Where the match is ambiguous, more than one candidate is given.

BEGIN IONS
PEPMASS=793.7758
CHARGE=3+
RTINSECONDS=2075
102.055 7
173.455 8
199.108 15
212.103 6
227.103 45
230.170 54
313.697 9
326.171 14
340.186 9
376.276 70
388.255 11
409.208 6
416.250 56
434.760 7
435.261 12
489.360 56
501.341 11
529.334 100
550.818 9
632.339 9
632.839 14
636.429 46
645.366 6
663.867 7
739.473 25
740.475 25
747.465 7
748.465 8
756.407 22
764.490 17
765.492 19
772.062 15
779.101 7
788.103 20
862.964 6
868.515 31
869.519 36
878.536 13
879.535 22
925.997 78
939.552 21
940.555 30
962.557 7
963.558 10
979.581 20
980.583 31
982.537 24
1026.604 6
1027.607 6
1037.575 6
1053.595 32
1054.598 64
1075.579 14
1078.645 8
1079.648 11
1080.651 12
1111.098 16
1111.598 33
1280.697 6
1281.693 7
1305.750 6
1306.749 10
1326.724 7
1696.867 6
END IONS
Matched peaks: 102.06 E immonium, 212.10 internal NP, 230.17 cleaved tag, 340.19 internal PLE, 376.28 y1, 388.26 a1, 416.25 b1, 489.36 y2, 501.34 a2, 529.33 b2, 636.43 y3, 663.87 y9^2+, 739.47 b4, 747.47 y4-NH3, 756.41 y11^2+, 764.49 y4, 788.10 p-NH3^3+, 868.52 b5, 878.54 y5, 926.00 y14^2+, 939.55 b6, 962.56 y6-NH3, 979.58 y6, 982.54 y15^2+, 1053.60 b7, 1078.65 y7, 1326.72 y9
Proposed peptide: [+229.1629]-WLPLEANPEVTNQFLK[+229.1629] + a sodium ion in place of a proton (+21.982 Da) (site open)
Assignment confidence: probable
From protein: Ubiquitin carboxyl-terminal hydrolase isozyme L3 (UCHL3, P15374)

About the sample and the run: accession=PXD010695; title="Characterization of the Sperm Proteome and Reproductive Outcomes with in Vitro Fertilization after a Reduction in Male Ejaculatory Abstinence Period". The sample analysed here came from Homo sapiens. The sample: material: sperm from semen; clinical group: normal. The proteins had been digested by trypsin. The peptide ions were fragmented by HCD; the mass spectrometer was Orbitrap Fusion.